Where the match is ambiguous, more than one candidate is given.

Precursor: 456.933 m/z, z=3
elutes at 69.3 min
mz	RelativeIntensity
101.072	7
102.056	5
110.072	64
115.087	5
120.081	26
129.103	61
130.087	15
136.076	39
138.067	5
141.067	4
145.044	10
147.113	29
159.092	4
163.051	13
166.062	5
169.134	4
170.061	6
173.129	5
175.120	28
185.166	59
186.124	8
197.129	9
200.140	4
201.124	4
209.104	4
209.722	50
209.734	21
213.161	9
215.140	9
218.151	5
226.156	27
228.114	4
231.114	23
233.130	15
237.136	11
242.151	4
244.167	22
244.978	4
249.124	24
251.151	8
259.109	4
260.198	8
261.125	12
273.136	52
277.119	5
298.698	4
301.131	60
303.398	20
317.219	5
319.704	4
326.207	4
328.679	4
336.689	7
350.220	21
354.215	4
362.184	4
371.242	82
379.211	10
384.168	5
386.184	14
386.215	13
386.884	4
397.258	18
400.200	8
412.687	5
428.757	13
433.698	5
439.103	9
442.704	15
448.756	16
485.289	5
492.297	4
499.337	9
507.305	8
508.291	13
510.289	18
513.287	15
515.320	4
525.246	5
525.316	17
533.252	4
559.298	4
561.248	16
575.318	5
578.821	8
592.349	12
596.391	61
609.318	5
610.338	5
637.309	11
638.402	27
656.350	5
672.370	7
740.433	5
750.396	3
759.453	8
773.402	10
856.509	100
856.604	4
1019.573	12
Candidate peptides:
1. LVHYPYPKPVR | high
Elemental formula: C67H101N17O14; Stretches of unproven order: L1-V2, P9-V10
Identified fragments: imm(H) at 110.072; imm(Y) at 136.076; y1 at 175.120; a2 at 185.166; y3++ at 186.124; b2 at 213.161; y5++ at 298.698; b3 at 350.220; y3-NH3 at 354.215; y3 at 371.242; y9+++ at 386.215; internal-VHY at 400.200; y7++ at 428.757; a4 at 485.289; y4 at 499.337; y8++ at 510.289; b4 at 513.287; internal-HYPY at 561.248; y9++ at 578.821; y5 at 596.391; b5 at 610.338; y6 at 759.453; b6 at 773.402; y7 at 856.509; y8 at 1019.573

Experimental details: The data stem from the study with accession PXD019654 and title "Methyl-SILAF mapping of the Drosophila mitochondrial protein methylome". Taxon: Drosophila melanogaster. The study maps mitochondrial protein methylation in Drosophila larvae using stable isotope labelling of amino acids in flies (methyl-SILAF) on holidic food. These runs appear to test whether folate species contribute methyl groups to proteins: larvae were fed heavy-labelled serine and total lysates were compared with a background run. The protein sample was treated with trypsin for digestion. Which fragmentation method? HCD.